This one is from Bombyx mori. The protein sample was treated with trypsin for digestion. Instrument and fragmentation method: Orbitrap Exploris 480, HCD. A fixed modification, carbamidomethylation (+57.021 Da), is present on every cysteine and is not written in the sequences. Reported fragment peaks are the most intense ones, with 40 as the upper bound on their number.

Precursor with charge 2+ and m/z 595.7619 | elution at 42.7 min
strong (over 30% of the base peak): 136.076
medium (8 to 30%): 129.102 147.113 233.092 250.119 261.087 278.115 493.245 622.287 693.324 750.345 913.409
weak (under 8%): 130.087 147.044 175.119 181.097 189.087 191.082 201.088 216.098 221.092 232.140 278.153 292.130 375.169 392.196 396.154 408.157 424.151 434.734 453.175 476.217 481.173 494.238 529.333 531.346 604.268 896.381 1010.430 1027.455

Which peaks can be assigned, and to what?
y1 147.113, y2 278.153, y3 392.196, y4 493.245, y5 622.287, y6 693.324, y7 750.345, y8 913.409, y9 1027.455, b2 278.115, y1-18 129.102, y1-17 130.087, y3-17 375.169, y4-17 476.217, y8-17 896.381, y9-17 1010.430, b2-17 261.087, b3-17 424.151, b4-17 481.173, a2 250.119, AE internal 201.088, TN internal 216.098, YG internal 221.092, YGA internal 292.130, Imm-Y 136.076

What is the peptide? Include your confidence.
YNYGAETNMK
How sure: 99%

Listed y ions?
y1, y2, y3, y4, y5, y6, y7, y8 and y9.

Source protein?
Egg-specific protein (693022, Q17219), residues 466 to 475.

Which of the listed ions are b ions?
b2.

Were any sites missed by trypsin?
There are none.